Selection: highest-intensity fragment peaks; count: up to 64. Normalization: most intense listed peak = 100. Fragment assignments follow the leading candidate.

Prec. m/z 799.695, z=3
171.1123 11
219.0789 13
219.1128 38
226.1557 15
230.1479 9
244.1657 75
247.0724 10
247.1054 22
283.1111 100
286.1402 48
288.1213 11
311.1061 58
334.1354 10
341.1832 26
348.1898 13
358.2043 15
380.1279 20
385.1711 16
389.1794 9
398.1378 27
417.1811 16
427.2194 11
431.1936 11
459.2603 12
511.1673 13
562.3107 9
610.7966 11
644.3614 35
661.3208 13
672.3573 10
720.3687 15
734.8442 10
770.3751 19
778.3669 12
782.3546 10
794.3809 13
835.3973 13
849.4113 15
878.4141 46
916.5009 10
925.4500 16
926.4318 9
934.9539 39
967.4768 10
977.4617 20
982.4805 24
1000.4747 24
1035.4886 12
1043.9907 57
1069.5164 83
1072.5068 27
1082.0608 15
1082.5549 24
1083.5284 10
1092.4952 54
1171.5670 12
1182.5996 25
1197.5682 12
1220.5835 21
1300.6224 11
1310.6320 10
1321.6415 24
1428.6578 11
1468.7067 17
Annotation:
y2 244.1657
y3 358.2043
y4 459.2603
y6 720.3687
y7 849.4113
y8 977.4617
y9 1092.4952
y10 1220.5835
y10++ 610.7966
y11 1321.6415
y11++ 661.3208
y12 1468.7067
y13++ 770.3751
y15++ 878.4141
y16++ 934.9539
y17++ 1000.4747
y18++ 1043.9907
b2 311.1061
b3 398.1378
y2-H2O 226.1557
y3-NH3 341.1832
y16-NH3++ 926.4318
y18-NH3++ 1035.4886
b2-CH4SO 247.1054
b3-H2O 380.1279
b4-H2O 511.1673
a2 283.1111
p-CH4SO+++ 778.3669
int(SM) 219.0789
int(AF) 219.1128
int(TK) 230.1479
int(SEA) 288.1213
Putative IDs:
  M(ox)YSMLSEAFTKDQENFTNPK: 0.99
Modifications: oxidation on M1
Monoisotopic mass: 2396.0664 Da
Backbone bonds with an ion: 15 of 19
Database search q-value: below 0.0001
Neutral mass: 2396.063 Da

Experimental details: The sample was obtained from Maribacter sp. MAR_2009_72. Recorded for this sample: strain: MAR_2009_72 (DSM 29384); material: cells; medium: HaHa_100V with 0.3 g/L casamino acids; treatment: galactose; dose: 2 g/L; time: harvest at OD600 0.25. The digesting enzyme was trypsin. Spectra were acquired by HCD fragmentation; the instrument was Q Exactive HF.